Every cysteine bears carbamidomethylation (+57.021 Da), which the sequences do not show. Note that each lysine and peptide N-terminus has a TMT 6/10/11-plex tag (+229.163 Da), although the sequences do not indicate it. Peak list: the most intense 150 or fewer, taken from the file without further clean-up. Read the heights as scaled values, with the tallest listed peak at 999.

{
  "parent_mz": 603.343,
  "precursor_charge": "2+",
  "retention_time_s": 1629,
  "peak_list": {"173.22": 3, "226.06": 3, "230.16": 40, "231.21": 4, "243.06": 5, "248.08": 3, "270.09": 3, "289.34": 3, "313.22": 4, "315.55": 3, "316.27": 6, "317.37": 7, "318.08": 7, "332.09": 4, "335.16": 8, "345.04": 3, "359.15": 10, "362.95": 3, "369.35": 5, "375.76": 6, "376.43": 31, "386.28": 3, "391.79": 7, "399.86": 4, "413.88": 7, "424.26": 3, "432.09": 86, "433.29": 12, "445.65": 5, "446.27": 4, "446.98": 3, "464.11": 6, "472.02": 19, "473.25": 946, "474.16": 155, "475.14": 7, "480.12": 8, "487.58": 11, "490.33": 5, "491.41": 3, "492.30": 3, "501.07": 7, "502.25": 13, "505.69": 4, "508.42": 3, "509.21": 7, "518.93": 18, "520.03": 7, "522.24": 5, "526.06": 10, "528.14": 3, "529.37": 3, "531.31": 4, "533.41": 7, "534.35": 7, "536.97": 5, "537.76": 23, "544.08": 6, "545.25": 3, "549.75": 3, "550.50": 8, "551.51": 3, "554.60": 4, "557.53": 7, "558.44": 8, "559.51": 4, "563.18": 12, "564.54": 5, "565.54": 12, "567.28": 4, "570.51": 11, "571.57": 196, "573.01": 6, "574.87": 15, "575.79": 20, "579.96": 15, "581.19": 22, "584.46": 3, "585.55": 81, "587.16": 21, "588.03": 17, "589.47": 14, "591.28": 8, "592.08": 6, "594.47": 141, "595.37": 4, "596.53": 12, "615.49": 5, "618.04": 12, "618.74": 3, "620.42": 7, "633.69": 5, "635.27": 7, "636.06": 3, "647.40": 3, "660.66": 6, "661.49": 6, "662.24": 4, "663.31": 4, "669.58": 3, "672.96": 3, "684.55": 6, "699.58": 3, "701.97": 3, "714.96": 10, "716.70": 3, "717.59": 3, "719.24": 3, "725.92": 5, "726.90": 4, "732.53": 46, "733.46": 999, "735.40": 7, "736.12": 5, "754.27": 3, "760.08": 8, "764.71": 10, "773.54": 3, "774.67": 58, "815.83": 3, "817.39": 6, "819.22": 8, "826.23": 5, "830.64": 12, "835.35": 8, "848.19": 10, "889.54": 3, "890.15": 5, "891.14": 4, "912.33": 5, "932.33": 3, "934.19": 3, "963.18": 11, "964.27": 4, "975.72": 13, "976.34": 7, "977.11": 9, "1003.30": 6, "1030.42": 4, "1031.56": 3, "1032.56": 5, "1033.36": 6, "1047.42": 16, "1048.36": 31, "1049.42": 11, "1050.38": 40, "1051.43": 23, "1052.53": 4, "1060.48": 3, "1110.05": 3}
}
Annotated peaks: {"376.43": "y1", "473.25": "y2", "432.09": "b2", "733.46": "b5", "594.47": "p-H2O++", "433.29": "b2 M+1", "474.16": "y2 M+1"}
Possible identities:
#1 SDSVDPK - 0.95
Chemical formula: C46[13C]8H90N10[15N]2O18; Calculated mass: 1204.6705 Da; Share of listed intensity explained: 63%; Cleavages seen: 3 of 6; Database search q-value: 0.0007; Source protein: GRB2-associated and regulator of MAPK protein (Garem1, Q3UFT3); Protein positions: 602-608; Observed mass: 1204.671 Da

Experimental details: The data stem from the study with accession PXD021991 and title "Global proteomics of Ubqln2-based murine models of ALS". The study's record names Homo sapiens and Mus musculus. The sample: material: hippocampus; tmt channels: Ubqln2 knockout and wild type littermates mixed; method: TMT10-plex SPS-MS3, Orbitrap Fusion; fraction: 8. The digesting enzyme was trypsin. For these spectra the fragmentation method was CID. Fragments were measured at unit resolution, so match them within 0.5 m/z.